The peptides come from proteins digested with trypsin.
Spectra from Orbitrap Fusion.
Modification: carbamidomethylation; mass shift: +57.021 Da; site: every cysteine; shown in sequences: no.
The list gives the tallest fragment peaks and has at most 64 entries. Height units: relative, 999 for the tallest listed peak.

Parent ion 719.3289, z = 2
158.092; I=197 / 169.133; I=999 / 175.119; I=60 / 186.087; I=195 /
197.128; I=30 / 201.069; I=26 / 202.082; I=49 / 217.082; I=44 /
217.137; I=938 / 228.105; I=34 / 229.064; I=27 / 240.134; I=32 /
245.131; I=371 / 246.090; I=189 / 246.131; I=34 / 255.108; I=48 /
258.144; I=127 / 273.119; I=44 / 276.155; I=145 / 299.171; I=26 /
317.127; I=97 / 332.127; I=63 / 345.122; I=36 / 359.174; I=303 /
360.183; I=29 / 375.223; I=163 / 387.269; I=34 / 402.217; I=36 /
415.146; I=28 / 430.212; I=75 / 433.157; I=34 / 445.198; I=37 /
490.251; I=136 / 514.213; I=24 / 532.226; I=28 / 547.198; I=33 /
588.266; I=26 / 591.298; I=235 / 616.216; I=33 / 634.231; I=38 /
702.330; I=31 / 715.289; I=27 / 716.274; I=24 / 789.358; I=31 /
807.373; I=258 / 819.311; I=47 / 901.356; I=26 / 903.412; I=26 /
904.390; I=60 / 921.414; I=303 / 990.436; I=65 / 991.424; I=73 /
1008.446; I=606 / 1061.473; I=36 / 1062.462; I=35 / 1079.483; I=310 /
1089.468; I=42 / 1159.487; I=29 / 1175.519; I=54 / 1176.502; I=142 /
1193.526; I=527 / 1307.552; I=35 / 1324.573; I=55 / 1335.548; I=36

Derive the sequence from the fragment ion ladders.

The precursor ion (m/z 719.3289, charge 2+) has a neutral mass of 1436.643 Da.

y ladder (C-terminus first), start = water + proton (19.018):
y2 276.155: +257.137 = a gap that could be E + K, or R + T
y3 375.223: +99.068 = V
y4 490.251: +115.028 = D
y5 591.298: +101.047 = T
y7 807.373: +216.075 = a gap that could be D + T, or E + S
y8 921.414: +114.041 = N
y9 1008.446: +87.032 = S
y10 1079.483: +71.037 = A
y11 1193.526: +114.043 = N
y12 1324.573: +131.047 = M
Beyond the last y ion, up to the whole peptide (MH+): 113.08 = L/I

b fragments, read from the N-terminus, starting with one proton (1.007):
b2 245.131: +244.124 = a gap that could be F + P, or L/I + M
b3 359.174: +114.043 = N
b4 430.212: +71.038 = A

These singly charged ions give only part of the sequence: LMNASN(216.075 Da)TDV(257.137 Da). L = Leu or Ile.

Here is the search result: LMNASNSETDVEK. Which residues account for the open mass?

216.075 = SE (calculated 216.075)
257.137 = EK (calculated 257.138)
The whole peptide comes to 1436.645 Da, against 1436.643 measured.

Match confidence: confident, 99%
What each peak is:
* 276.155 = y2
* 375.223 = y3
* 490.251 = y4
* 591.298 = y5
* 807.373 = y7
* 921.414 = y8
* 1008.446 = y9
* 1079.483 = y10
* 1193.526 = y11
* 1324.573 = y12
* 245.131 = b2
* 359.174 = b3
* 430.212 = b4
* 258.144 = y2-H2O
* 702.330 = y6-H2O
* 789.358 = y7-H2O
* 903.412 = y8-H2O
* 904.390 = y8-NH3
* 990.436 = y9-H2O
* 991.424 = y9-NH3
* 1061.473 = y10-H2O
* 1062.462 = y10-NH3
* 1175.519 = y11-H2O
* 1176.502 = y11-NH3
* 588.266 = y11-H2O++
* 217.137 = a2
* 402.217 = a4
* 158.092 = int NA-CO
* 186.087 = int NA
* 202.082 = int SN
* 217.082 = int SE
* 246.090 = int MN
* 255.108 = int NAS-H2O
* 273.119 = int NAS
* 317.127 = int MNA
* 433.157 = int SETD